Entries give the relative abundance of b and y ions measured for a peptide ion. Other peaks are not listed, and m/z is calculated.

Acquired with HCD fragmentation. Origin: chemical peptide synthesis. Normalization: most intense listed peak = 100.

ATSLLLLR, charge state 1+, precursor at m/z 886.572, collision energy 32
175.119[100] y_1+
288.203[21] y_2+
373.208[64] b_4+
401.287[11] y_3+
486.292[68] b_5+
599.376[39] b_6+
712.460[10] b_7+

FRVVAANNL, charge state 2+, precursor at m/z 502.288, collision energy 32
132.102[14] y_1+
246.145[14] y_2+
287.179[5] b_5++
304.177[13] b_2+
322.698[3] b_6++
360.188[2] y_3+
403.245[11] b_3+
436.741[3] b_8++
502.314[60] b_4+
573.351[100] b_5+
644.388[74] b_6+
758.431[89] b_7+
872.474[33] b_8+

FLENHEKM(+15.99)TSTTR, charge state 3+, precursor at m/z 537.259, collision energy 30
175.119[14] y_1+
261.160[31] b_2+
276.167[8] y_2+
377.214[26] y_3+
449.725[17] b_7++
464.246[43] y_4+
523.242[19] b_8++
565.294[72] y_5+
610.788[50] y_10++
675.309[100] y_11++
712.329[25] y_6+
731.851[69] y_12++

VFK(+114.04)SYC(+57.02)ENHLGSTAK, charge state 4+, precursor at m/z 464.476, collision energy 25
147.113[13] y_1+
218.150[4] y_2+
245.145[9] b_3++
247.144[21] b_2+
288.661[2] b_4++
357.201[7] y_7++
370.192[3] b_5++
372.842[9] y_10+++
406.230[4] y_4+
414.222[14] y_8++
427.196[7] y_11+++
456.207[5] y_12+++
463.251[29] y_5+
478.743[18] y_9++
489.282[5] b_3+
512.901[2] b_12+++
536.919[70] y_13+++
558.759[99] y_10++
576.335[17] y_6+
585.942[100] y_14+++
640.280[36] b_9++
683.806[70] y_12++
713.394[6] y_7+
804.875[3] y_13++
827.437[5] y_8+
956.480[3] y_9+

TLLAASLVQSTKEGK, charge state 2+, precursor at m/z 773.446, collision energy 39
147.113[6] y_1+
204.134[12] y_2+
215.139[100] b_2+
328.223[29] b_3+
333.177[12] y_3+
399.260[7] b_4+
461.272[18] y_4+
470.297[1] b_5+
538.801[2] y_10++
557.329[1] b_6+
562.320[14] y_5+
649.352[25] y_6+
777.410[13] y_7+
876.479[18] y_8+
989.563[7] y_9+
1076.595[13] y_10+
1147.632[11] y_11+
1218.669[10] y_12+
1331.753[4] y_13+

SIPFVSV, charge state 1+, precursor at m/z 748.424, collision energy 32
118.086[2] y_1+
201.123[8] b_2+
205.118[17] y_2+
298.176[11] b_3+
304.187[18] y_3+
445.245[42] b_4+
451.255[7] y_4+
544.313[28] b_5+
548.308[100] y_5+
631.345[6] b_6+

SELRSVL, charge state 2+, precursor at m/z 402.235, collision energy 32
132.102[32] y_1+
217.082[23] b_2+
231.170[1] y_2+
287.153[1] b_5++
474.303[26] y_4+
486.267[14] b_4+
573.299[28] b_5+
587.388[100] y_5+
672.367[17] b_6+
716.430[15] y_6+